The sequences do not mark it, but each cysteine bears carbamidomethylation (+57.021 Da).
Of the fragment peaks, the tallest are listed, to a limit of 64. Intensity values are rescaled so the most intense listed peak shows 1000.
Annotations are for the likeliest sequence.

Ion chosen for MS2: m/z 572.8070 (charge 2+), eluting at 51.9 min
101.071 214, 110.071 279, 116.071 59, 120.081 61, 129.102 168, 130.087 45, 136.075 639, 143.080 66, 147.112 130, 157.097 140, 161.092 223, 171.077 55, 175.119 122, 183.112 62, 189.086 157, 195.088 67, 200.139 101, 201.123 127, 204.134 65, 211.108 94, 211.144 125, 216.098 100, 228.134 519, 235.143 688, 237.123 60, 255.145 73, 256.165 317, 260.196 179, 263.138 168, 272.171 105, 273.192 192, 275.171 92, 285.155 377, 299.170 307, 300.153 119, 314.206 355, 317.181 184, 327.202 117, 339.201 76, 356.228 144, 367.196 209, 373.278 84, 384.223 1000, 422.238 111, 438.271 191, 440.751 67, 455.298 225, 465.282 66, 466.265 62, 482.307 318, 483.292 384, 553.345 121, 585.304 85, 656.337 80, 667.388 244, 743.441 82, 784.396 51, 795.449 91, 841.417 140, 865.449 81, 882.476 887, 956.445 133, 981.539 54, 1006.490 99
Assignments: y1 (175.119); y2 (272.171); y4 (482.307); y5 (553.345); y6 (667.388); y7 (795.449); y8 (882.476); y9 (981.539); b2 (263.138); y2-NH3 (255.145); y4-NH3 (465.282); y8-NH3 (865.449); a2 (235.143); imm. Q (101.071); imm. Y (136.075)
ID: YVSQNAPLPR (99%)
Modifications: none; Chemical formula: C51H81N15O15; Monoisotopic mass: 1143.6037 Da; Matched intensity: 32%; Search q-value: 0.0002; Neutral mass: 1143.599 Da; Order taken from the database: P7-L8

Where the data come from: Enzyme: trypsin. Fragmentation was done with HCD.